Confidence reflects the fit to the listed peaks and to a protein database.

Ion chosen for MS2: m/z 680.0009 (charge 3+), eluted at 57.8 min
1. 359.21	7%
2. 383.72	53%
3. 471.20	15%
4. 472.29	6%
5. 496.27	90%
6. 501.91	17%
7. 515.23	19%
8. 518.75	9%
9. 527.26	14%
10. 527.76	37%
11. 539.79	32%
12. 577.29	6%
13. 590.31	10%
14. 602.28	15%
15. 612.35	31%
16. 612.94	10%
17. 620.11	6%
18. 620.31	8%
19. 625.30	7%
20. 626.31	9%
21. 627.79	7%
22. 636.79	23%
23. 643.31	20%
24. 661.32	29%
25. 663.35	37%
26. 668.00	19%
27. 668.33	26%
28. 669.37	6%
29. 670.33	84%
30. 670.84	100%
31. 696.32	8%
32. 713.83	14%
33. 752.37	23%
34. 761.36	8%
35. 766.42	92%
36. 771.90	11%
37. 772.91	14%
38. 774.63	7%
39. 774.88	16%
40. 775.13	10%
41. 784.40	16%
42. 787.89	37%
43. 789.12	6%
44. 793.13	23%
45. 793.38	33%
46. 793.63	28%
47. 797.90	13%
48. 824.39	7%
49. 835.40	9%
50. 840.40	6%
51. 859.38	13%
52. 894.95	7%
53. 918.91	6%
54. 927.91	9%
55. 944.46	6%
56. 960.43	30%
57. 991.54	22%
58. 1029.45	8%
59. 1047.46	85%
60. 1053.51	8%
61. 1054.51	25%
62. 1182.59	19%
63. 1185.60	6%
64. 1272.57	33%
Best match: NPQMPQYTSPQPGS[Dehydrated]ALSPR - 85%; else another sequence or form - 15%
Mods: dehydration on S14
Elemental formula: C88H136N26O28S
Precursor mass error: +3.5 ppm
Explained intensity: 39%
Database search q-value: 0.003
Protein: AT-rich interactive domain-containing protein 1A (Arid1a, A2BH40)
Residues: 757-775
Taxon: Mus musculus
Observed mass: 2036.981 Da
Order not fixed by the main ion series: N1-M4, P5-Q6, P10-Q11, S14-A15, S17-R19
Ions assigned: y3 (359.21); y8++ (383.72); b4 (471.20); y4 (472.29); y10++ (496.27); y11++ (539.79); y12++ (590.31); y6 (612.35); y7 (669.37); b6 (696.32); y8 (766.42); y15++ (784.40); b7 (859.38); b8 (960.43); y10 (991.54); b9-H2O (1029.45); b9 (1047.46); b11 (1272.57)

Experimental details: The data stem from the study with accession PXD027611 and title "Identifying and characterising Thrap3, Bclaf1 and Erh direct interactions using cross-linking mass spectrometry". The sample is from Mus musculus. The digesting enzyme was trypsin. Fragmentation by CID; spectra measured on Orbitrap Fusion Lumos.